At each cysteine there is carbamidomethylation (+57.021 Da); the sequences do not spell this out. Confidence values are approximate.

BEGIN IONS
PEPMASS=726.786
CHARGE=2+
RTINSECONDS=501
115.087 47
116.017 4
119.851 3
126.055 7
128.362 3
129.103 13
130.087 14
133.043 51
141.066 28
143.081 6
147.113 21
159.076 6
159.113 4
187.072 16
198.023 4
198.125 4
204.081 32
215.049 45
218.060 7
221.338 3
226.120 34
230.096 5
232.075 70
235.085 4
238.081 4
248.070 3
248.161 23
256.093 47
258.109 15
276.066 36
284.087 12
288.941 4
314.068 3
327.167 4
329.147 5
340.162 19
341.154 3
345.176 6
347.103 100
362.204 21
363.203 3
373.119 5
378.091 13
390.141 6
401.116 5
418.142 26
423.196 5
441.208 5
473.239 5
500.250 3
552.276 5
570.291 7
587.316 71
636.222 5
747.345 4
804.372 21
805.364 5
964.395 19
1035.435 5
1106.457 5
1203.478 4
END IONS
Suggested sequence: ACDAACGCPQNTK
Assignment confidence: 0.99
Alternative assignments: none close
Modified residues: only the fixed ones; Formula: C54H89N19O22S3; Calculated monoisotopic mass: 1451.5592 Da; Bond coverage: 10 of 12; Protein: Uncharacterized protein (EHO51_14780, A0A3G8M7M2); Residues: 65-77; Precursor neutral mass: 1451.557 Da
Explained peaks: 115.087 -> AA-CO internal, 129.103 -> y1-H2O, 130.087 -> y1-NH3, 133.043 -> imm. C(cam), 143.081 -> AA internal, 147.113 -> y1, 159.076 -> DA-CO internal, 187.072 -> DA internal, 198.125 -> PQ-CO internal, 204.081 -> a2, 218.060 -> CG internal, 226.120 -> PQ internal, 232.075 -> b2, 248.070 -> CD-CO internal, 248.161 -> y2, 258.109 -> DAA internal, 276.066 -> CD internal, 340.162 -> PQN internal, 345.176 -> y3-NH3, 347.103 -> b3, 362.204 -> y3, 378.091 -> CGC internal, 418.142 -> b4, 441.208 -> PQNT internal, 473.239 -> y4-NH3, 570.291 -> y5-NH3, 587.316 -> y5, 747.345 -> y6, 804.372 -> y7, 964.395 -> y8, 1035.435 -> y9, 1203.478 -> y11-H2O

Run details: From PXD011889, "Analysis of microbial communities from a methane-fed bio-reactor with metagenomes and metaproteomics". Microbial communities from a methane-fed bioreactor using selenate as the electron acceptor were studied to link community members to methane oxidation and selenate reduction. Metagenomes from biological replicates served as the protein database for metaproteomic detection of expressed proteins. Proteins were subjected to digestion with trypsin. Tandem mass spectra were obtained on Q Exactive Plus by means of HCD fragmentation.